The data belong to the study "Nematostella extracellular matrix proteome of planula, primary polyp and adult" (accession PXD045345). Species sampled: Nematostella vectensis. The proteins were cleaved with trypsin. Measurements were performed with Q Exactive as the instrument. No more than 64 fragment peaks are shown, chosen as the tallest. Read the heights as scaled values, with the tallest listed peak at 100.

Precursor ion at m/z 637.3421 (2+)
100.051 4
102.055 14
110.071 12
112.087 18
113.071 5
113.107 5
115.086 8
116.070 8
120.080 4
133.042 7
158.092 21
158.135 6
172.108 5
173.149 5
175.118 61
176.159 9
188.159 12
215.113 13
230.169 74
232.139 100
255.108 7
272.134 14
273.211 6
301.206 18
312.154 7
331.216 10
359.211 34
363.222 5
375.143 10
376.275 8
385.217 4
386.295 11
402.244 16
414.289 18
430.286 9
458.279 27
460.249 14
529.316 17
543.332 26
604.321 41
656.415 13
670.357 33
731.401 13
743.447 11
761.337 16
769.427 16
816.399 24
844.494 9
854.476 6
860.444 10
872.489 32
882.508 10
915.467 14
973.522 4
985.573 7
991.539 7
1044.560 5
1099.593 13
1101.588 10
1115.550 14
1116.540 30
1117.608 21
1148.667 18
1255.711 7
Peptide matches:
  (+229.16)-EVPDVLC(+57.02)GR 0.99
Theoretical neutral mass: 1272.6699 Da; Backbone bonds with an ion: 7 of 8; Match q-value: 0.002; Precursor neutral mass: 1272.670 Da
Marked peaks:
100.051 4 ?
102.055 14 imm. E
110.071 12 ?
112.087 18 imm. R-NH3
113.071 5 ?
113.107 5 ?
115.086 8 ?
116.070 8 ?
120.080 4 ?
133.042 7 imm. C(cam)
158.092 21 y1-NH3
158.135 6 ?
172.108 5 ?
173.149 5 ?
175.118 61 y1
176.159 9 ?
188.159 12 ?
215.113 13 y2-NH3
230.169 74 whole tag
232.139 100 y2
255.108 7 ?
272.134 14 ?
273.211 6 ?
301.206 18 ?
312.154 7 int VPD
331.216 10 a1
359.211 34 b1
363.222 5 ?
375.143 10 y3-NH3
376.275 8 ?
385.217 4 ?
386.295 11 ?
402.244 16 ?
414.289 18 ?
430.286 9 a2
458.279 27 b2
460.249 14 ?
529.316 17 ?
543.332 26 ?
604.321 41 y5
656.415 13 ?
670.357 33 b4
731.401 13 ?
743.447 11 ?
761.337 16 ?
769.427 16 b5
816.399 24 y7
844.494 9 ?
854.476 6 ?
860.444 10 ?
872.489 32 ?
882.508 10 b6
915.467 14 y8
973.522 4 ?
985.573 7 ?
991.539 7 ?
1044.560 5 ?
1099.593 13 ?
1101.588 10 ?
1115.550 14 ?
1116.540 30 ?
1117.608 21 ?
1148.667 18 ?
1255.711 7 ?